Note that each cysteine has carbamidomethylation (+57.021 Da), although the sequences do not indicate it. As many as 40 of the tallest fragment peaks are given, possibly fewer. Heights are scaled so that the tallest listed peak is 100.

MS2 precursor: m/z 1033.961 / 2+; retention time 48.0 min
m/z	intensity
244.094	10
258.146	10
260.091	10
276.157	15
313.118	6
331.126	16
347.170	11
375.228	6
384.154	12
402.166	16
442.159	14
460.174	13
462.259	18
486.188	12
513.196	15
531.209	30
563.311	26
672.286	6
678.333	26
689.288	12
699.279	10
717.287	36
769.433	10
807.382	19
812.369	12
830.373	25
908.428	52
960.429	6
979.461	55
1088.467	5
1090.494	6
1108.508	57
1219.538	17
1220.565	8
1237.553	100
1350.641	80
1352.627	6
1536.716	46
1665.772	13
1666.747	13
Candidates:
1. ASDGAEWLEEATEDTSVEK: 99%
Modified residues: none; Chemical formula: C86H131N21O38; Explained intensity: 87%; Cleavages seen: 14 of 18; Stretches of unproven order: A1-G4, E18-K19
What each peak is:
244.094	internal-DGA
258.146	y_2-H2O+
260.091	internal-SDG
276.157	y_2+
313.118	b_4-H2O+
331.126	b_4+
375.228	y_3+
384.154	b_5-H2O+
402.166	b_5+
462.259	y_4+
513.196	b_6-H2O+
531.209	b_6+
563.311	y_5+
678.333	y_6+
699.279	b_7-H2O+
717.287	b_7+
807.382	y_7+
812.369	b_8-H2O+
830.373	b_8+
908.428	y_8+
979.461	y_9+
1088.467	b_10+
1090.494	y_10-H2O+
1108.508	y_10+
1219.538	y_11-H2O+
1237.553	y_11+
1350.641	y_12+
1536.716	y_13+
1665.772	y_14+

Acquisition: Organism(s): Homo sapiens. Peptides were fragmented with HCD.